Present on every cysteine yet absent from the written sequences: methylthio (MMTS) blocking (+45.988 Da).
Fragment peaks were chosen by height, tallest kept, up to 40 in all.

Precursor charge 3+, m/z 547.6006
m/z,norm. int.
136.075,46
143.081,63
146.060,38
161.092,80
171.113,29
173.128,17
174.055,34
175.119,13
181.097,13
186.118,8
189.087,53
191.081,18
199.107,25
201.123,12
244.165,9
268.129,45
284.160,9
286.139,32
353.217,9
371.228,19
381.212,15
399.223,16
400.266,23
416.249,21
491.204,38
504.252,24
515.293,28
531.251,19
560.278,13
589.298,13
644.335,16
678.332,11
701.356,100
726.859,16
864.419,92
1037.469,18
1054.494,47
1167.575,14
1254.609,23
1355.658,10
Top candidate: STPTSIW(+3.99)YGEDRPK
Posterior probability: 0.90
Alternatives: none
Calculated mass: 1639.7842 Da
Intensity explained: 70%
Measured neutral mass: 1639.780 Da
Stretches of unproven order: S1-T2, P13-K14
Fragment ions: {"136.08": "Y immonium", "161.09": "a2", "171.11": "int(TP-CO)", "173.13": "int(SI-CO)", "181.10": "int(TP-H2O)", "189.09": "b2", "199.11": "int(TP)", "201.12": "int(SI)", "244.17": "y2", "268.13": "b3-H2O", "286.14": "b3", "399.22": "int(PTSI)", "400.27": "y3", "515.29": "y4", "589.30": "int(PTSIW(+3.99))", "644.34": "y5", "678.33": "y11²⁺", "701.36": "y6", "726.86": "y12²⁺", "864.42": "y7", "1037.47": "y8-NH3", "1054.49": "y8", "1167.58": "y9", "1254.61": "y10", "1355.66": "y11"}

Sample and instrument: Material from Marchantia polymorpha was analysed. Peptides were generated by digestion with trypsin. MS2 spectra: HCD, acquired on Orbitrap Exploris 480.